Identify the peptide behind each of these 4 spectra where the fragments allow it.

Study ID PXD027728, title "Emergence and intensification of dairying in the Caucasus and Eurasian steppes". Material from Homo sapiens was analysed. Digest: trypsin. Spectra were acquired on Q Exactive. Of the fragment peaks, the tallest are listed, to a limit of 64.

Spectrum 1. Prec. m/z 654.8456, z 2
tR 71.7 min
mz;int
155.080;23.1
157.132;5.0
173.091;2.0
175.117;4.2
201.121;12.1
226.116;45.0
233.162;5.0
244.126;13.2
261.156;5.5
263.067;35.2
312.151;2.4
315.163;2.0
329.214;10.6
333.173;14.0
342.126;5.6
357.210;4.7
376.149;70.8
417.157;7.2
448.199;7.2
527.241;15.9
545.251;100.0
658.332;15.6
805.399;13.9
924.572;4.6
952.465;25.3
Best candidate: ATAIFFLPDEGK
Confidence: secure
Molecular formula: C62H93N13O18 | Backbone bonds with an ion: 8 of 11 | Organism: Homo sapiens | Neutral mass: 1307.677 Da
Peak identities:
y3 333.173
y4 448.199
y5 545.251
y6 658.332
y7 805.399
y8 952.465
b2 173.091
b3 244.126
b4 357.210
y3-H2O 315.163
y5-H2O 527.241
b2-H2O 155.080
b3-H2O 226.116
a4 329.214
int(IF-CO) 233.162
int(IF) 261.156
int(PDE) 342.126

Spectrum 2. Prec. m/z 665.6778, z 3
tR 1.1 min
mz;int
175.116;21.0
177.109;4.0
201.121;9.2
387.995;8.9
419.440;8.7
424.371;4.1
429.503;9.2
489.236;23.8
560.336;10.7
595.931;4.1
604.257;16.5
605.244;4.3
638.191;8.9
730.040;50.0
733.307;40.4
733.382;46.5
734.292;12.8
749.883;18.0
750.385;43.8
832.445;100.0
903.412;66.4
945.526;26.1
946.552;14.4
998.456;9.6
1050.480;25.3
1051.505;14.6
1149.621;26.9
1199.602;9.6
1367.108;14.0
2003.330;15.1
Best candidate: KVEGTAFVIFGIQ(+0.98)DGEQR
Confidence: probable
Molecular formula: C89H139N23O29 | Backbone bonds with an ion: 9 of 17 | Organism: Homo sapiens | Neutral mass: 1994.012 Da
Peak identities:
y1 175.116
y4 489.236
y5 604.257
y6 733.307
y8 903.412
y9 1050.480
b7 733.382
b8 832.445
b9 945.526
b11 1149.621

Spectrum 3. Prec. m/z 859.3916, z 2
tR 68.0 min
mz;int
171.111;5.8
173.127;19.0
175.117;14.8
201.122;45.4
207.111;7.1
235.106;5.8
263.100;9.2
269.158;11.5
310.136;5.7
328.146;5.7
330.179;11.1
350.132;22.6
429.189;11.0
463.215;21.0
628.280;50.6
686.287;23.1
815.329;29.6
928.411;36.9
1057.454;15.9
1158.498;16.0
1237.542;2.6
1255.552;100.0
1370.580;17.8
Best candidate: LSFN(+0.98)PTQ(+0.98)LEEQC(+57.02)HI
Confidence: secure
Molecular formula: C74H112N18O27S | Backbone bonds with an ion: 10 of 13 | Organism: Bos taurus | Neutral mass: 1716.769 Da
Peak identities:
y2 269.158
y3 429.189
y5 686.287
y6 815.329
y7 928.411
y8 1057.454
y9 1158.498
y10 1255.552
y10^2+ 628.280
y11 1370.580
b2 201.122
b4 463.215
y10-H2O 1237.542
b3-H2O 330.179
a2 173.127
int(SF-CO) 207.111
int(SF) 235.106
int(FN(+0.98)) 263.100
int(PTQ(+0.98)-H2O) 310.136
int(PTQ(+0.98)) 328.146
int(SFN(+0.98)) 350.132

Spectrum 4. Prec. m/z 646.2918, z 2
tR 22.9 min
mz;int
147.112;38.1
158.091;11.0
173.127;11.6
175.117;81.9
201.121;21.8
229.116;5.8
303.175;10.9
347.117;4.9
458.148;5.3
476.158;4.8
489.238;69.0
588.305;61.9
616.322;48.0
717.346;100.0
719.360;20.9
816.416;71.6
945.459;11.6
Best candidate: SGSDEVQ(+0.98)VGQ(+0.98)QR
Confidence: favoured
Also possible: SGSDEVQ(+0.98)VGQQ(+0.98)R (outside chance)
Same sequence; the site is what is uncertain.
Organism: Homo sapiens | Neutral mass: 1290.569 Da
Peak identities (first sequence):
y1 175.117
y2 303.175
y4 489.238
y5 588.305
y6 717.346
y7 816.416
y8 945.459
b4 347.117
b5 476.158
y1-NH3 158.091
b5-H2O 458.148
int(EV-CO) 201.121
int(EV) 229.116